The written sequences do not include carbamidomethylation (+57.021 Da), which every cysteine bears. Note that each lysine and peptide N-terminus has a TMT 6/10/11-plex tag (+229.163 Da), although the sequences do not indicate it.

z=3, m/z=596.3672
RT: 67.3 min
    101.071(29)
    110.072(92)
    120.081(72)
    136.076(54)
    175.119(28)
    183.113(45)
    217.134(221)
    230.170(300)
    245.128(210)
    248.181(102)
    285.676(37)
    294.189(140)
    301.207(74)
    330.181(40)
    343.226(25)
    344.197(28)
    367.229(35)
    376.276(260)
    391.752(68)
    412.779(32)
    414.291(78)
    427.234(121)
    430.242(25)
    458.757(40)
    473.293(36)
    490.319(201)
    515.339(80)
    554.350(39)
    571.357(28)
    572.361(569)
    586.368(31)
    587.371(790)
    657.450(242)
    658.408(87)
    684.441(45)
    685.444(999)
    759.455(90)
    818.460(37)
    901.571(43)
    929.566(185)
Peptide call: ALTGLPFVTAPNK
Confidence: 99%
PTMs: only the fixed ones | Formula: C78[13C]8H141N17[15N]2O21 | Mass error: +2.2 ppm | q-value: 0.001 | Protein match: Fumarate hydratase, mitochondrial (Fh, P97807) | Position in protein: 296-308 | Species: Mus musculus | Neutral mass: 1786.080 Da | Residues whose order the peaks leave open: P6-F7
Peak assignments: 376.28 -> y1 | 490.32 -> y2 | 587.37 -> y3 | 294.19 -> y3^2+ | 658.41 -> y4 | 759.46 -> y5 | 301.21 -> b1 | 414.29 -> b2 | 515.34 -> b3 | 572.36 -> b4 | 685.44 -> b5 | 929.57 -> b7 | 473.29 -> y2-17 | 285.68 -> y3-17^2+ | 554.35 -> b4-18 | 657.45 -> a5 | 901.57 -> a7 | 217.13 -> internal PF-28 | 245.13 -> internal PF | 344.20 -> internal PFV | 120.08 -> immonium F | 230.17 -> tag ion

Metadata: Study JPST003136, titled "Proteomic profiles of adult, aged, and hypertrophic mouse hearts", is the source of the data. Material from Mus musculus was analysed. Sample details: strain: C57BL/6J; material: heart left ventricle. Digestion: trypsin. How were the spectra acquired? On Q Exactive, using HCD.